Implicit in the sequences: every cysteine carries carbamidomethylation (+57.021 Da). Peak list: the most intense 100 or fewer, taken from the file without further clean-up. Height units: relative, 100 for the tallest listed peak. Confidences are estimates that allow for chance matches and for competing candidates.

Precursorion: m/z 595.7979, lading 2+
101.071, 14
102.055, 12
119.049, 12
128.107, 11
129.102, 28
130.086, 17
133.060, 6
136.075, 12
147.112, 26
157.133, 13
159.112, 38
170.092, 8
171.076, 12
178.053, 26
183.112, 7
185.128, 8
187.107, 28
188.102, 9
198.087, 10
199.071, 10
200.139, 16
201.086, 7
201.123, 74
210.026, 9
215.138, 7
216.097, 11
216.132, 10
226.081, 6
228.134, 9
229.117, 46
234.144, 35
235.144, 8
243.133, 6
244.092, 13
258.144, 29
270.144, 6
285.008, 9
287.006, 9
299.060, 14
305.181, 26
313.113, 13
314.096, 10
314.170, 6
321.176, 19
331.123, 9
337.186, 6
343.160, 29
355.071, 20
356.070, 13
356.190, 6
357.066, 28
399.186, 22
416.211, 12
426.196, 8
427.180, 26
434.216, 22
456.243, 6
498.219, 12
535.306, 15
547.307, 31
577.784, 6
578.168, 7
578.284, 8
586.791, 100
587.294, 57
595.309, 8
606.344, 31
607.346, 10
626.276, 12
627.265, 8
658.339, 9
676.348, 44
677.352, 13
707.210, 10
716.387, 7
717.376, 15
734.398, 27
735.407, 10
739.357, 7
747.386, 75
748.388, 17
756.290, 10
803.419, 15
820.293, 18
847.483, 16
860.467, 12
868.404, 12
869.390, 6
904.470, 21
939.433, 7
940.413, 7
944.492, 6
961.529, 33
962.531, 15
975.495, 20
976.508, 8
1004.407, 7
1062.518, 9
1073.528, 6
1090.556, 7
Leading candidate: QSDLAEIEASK (confidence 0.99)
Molecular formula: C49H83N13O21
Mass error: -1.2 ppm
Share of listed intensity explained: 44%
Cleavages seen: 9 of 10
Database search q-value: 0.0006
Neutral mass: 1189.581 Da
Labelled peaks: 101.071 [a1]; 102.055 [immonium E]; 129.102 [y1-H2O]; 130.086 [y1-NH3]; 147.112 [y1]; 188.102 [a2]; 198.087 [b2-H2O]; 199.071 [b2-NH3]; 216.097 [b2]; 216.132 [y2-H2O]; 234.144 [y2]; 305.181 [y3]; 313.113 [b3-H2O]; 314.096 [b3-NH3]; 314.170 [internal LAE]; 331.123 [b3]; 416.211 [y4-H2O]; 426.196 [b4-H2O]; 427.180 [b4-NH3]; 498.219 [b5-NH3]; 547.307 [y5]; 586.791 [p-H2O++]; 587.294 [p-H2O++ 13C]; 626.276 [b6-H2O]; 627.265 [b6-NH3]; 658.339 [y6-H2O]; 676.348 [y6]; 677.352 [y6 13C]; 739.357 [b7-H2O]; 747.386 [y7]; 748.388 [y7 13C]; 860.467 [y8]; 868.404 [b8-H2O]; 869.390 [b8-NH3]; 939.433 [b9-H2O]; 940.413 [b9-NH3]; 975.495 [y9]; 1062.518 [y10]
Looks chimeric with: VENLQATLSSK (2+, m/z 595.32): 229.117 [b2]; 321.176 [y3]; 343.160 [b3]; 456.243 [b4]; 535.306 [y5]; 606.344 [y6]; 734.398 [y7]; 847.483 [y8]; 961.529 [y9]

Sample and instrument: The study covers Dictyostelium discoideum and Salmonella enterica subsp. enterica serovar Typhimurium str. 14028S. Experimental condition: fraction: gel slice 1. Digest: trypsin. For these measurements the instrument was Q Exactive and fragmentation was done by HCD.